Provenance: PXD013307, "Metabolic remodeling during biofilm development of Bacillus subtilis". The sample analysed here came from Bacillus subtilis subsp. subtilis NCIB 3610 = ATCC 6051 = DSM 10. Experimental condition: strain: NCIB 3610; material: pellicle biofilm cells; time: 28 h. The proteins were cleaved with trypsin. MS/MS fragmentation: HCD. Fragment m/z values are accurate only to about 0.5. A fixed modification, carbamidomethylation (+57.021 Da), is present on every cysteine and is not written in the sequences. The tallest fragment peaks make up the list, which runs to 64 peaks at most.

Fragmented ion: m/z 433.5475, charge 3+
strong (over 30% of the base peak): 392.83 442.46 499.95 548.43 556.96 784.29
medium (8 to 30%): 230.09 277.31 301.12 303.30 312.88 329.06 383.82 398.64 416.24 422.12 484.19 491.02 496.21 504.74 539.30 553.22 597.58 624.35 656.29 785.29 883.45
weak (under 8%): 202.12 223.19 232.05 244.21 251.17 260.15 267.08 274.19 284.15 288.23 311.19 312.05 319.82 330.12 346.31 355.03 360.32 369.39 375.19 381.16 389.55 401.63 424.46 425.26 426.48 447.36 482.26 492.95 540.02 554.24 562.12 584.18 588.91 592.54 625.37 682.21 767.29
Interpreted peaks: y2 at 303.30, y4 at 553.22, y4^2+ at 277.31, y5 at 624.35, y5^2+ at 312.88, y6 at 784.29, y6^2+ at 392.83, y7 at 883.45, y8^2+ at 499.95, y9^2+ at 556.96, b3 at 301.12, b6-18^2+ at 329.06, y3 or b4 at 416.24, y7^2+ or b8^2+ at 442.46, y4 isotope at 554.24, y5 isotope at 625.37, y6 isotope at 785.29
Putative peptide: DANDVCAHIRK
Probability: 99%
Other contenders: none
Elemental formula: C52H87N19O18S | Calculated mass: 1297.6197 Da | Precursor error: +0.7 ppm | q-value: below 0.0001 | Protein match: Triosephosphate isomerase (tpiA, P27876) | Neutral mass: 1297.621 Da | Order taken from the database: D1-A2, H8-I9, R10-K11